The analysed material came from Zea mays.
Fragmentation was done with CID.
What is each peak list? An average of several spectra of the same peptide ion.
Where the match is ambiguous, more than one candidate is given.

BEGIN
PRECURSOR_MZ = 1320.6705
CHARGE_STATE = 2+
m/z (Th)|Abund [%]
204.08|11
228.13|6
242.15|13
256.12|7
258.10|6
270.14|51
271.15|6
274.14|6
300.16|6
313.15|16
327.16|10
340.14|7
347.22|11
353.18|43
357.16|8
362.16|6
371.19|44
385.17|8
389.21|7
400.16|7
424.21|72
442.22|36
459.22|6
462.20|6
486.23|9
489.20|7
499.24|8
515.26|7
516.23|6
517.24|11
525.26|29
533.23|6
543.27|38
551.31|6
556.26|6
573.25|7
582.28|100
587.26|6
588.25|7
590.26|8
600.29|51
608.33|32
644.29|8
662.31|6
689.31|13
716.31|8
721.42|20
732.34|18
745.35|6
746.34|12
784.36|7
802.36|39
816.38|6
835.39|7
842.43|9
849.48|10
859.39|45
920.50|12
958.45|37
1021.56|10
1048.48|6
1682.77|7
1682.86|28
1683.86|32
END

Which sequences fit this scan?
(+42.01)-AGVTATGMAGVPATFSSATAQIGGFLSK
Reliability: confident

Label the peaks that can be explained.
internal AGV = 228.13; a3 = 242.15; internal TAT-H2O = 256.12; b3 = 270.14; b3 M+1 = 271.15; internal TAT = 274.14; y3 = 347.22; b4-H2O = 353.18; b4 = 371.19; b5-H2O = 424.21; b5 = 442.22; b6-H2O = 525.26; b6 = 543.27; y5 = 551.31; b7-H2O = 582.28; b7 = 600.29; y6 = 608.33; y7 = 721.42; b9-H2O = 784.36; b9 = 802.36; y8 = 849.48; b10 = 859.39; y9 = 920.50; b11 = 958.45; y10 = 1021.56; y17 = 1682.86; y17 M+1 = 1683.86